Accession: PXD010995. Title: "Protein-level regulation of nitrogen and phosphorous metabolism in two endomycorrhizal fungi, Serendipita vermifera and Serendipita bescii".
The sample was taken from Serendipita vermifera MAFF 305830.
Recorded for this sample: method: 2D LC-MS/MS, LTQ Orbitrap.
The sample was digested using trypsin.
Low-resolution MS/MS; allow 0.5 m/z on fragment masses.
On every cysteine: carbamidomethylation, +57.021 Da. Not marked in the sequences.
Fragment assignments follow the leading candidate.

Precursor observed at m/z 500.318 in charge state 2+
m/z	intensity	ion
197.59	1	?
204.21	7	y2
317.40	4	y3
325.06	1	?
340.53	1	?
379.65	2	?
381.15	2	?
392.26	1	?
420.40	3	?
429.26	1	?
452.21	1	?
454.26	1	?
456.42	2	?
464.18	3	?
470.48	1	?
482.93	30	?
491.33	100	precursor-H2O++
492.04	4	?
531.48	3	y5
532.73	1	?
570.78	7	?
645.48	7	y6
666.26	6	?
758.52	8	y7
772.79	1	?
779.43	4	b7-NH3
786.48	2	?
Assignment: QLLNTLIGK
Match confidence: 99%
Modifications: none; Matched intensity: 65%; Protein's organism: Serendipita vermifera; Neutral mass: 998.621 Da; Order not shown by the fragments: Q1-L2, T5-L6, G8-K9